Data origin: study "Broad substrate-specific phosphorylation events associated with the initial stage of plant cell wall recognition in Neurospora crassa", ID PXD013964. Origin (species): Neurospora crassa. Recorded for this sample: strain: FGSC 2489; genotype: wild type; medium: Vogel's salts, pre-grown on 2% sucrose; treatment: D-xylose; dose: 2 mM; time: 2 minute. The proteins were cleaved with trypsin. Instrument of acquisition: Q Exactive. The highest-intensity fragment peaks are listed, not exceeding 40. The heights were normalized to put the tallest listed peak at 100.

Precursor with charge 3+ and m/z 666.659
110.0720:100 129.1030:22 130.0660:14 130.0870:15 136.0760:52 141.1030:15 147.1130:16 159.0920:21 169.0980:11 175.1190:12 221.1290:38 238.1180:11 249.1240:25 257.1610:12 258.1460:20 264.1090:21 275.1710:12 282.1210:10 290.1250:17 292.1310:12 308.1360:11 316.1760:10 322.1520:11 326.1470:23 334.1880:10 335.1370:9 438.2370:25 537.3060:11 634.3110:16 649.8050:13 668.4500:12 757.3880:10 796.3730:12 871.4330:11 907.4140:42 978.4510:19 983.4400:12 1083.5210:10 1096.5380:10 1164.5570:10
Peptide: STHPVHGWGPANGYVYQK (confidence 99%)
Chemical formula: C92H128N26O25 | Calculated mass: 1996.9544 Da | Share of listed intensity explained: 61% | Cleavages seen: 9 of 17 | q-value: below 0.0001 | Neutral mass: 1996.955 Da
Peak identities: 110.0720 imm(H) | 129.1030 y1-H2O | 130.0870 y1-NH3 | 136.0760 imm(Y) | 141.1030 int PA-CO | 147.1130 y1 | 159.0920 imm(W) | 169.0980 int PA | 257.1610 y2-H2O | 258.1460 y2-NH3 | 275.1710 y2 | 292.1310 int YQ | 308.1360 b3-H2O | 326.1470 b3 | 334.1880 int HPV | 335.1370 int NGY | 438.2370 y3 | 537.3060 y4 | 634.3110 int PVHGWG | 649.8050 b13^2+ | 757.3880 y6 | 871.4330 y7 | 1096.5380 y10